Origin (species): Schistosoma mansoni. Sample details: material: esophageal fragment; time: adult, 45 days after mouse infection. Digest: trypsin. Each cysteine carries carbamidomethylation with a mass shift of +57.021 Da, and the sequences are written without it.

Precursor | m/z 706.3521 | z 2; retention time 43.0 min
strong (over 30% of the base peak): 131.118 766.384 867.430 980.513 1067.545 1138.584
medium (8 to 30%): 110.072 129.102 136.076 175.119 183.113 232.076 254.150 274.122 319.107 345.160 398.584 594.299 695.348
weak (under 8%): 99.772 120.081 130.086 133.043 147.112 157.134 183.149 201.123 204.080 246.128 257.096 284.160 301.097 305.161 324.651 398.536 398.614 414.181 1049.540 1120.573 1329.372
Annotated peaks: [(120.08, "immonium F"), (133.04, "immonium C(cam)"), (175.12, "y(1)"), (183.11, "SL-H2O internal"), (201.12, "SL internal"), (204.08, "CA-CO internal"), (232.08, "CA internal"), (246.13, "a(2)"), (274.12, "b(2)"), (301.10, "CAS-H2O internal"), (305.16, "y(2)-NH3"), (319.11, "CAS internal"), (345.16, "b(3)"), (414.18, "b(4)-H2O"), (594.30, "y(5)"), (695.35, "y(6)"), (766.38, "y(7)"), (867.43, "y(8)"), (980.51, "y(9)"), (1049.54, "y(10)-H2O"), (1067.55, "y(10)"), (1120.57, "y(11)-H2O"), (1138.58, "y(11)")]
Interpretation: LCASLTATGNTFR
Certainty: firm, 99%
Elemental formula: C59H98N18O20S; Calculated mass: 1410.6925 Da; Precursor mass error: -2.1 ppm; Explained intensity: 76%; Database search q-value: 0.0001; Organism: Schistosoma mansoni; Precursor neutral mass: 1410.690 Da; Stretches of unproven order: L1-C2, G9-F12